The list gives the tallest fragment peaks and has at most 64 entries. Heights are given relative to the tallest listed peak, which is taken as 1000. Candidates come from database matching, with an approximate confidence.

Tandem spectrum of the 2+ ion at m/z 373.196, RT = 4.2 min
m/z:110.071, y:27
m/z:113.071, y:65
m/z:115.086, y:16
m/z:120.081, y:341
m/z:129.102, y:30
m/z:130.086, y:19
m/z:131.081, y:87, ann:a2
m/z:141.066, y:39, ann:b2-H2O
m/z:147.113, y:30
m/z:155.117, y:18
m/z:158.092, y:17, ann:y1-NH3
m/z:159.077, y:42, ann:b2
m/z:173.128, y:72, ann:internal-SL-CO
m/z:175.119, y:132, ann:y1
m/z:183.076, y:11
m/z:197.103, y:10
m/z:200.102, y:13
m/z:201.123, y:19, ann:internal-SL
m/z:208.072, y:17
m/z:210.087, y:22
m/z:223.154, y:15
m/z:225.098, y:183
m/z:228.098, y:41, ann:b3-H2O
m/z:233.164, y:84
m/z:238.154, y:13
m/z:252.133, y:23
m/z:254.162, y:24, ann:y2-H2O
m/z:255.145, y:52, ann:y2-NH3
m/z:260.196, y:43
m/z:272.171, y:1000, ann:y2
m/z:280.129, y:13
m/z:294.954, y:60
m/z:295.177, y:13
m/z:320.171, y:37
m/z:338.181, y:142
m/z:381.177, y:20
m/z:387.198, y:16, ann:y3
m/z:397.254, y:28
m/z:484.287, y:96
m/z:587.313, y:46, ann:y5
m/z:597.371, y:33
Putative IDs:
* GTSLDPR, high
PTMs: none | Calculated monoisotopic mass: 744.3766 Da

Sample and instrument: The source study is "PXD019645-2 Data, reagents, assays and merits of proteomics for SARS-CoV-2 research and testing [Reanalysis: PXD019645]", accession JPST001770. Protein digestion was performed with trypsin. Measured on Orbitrap Fusion Lumos.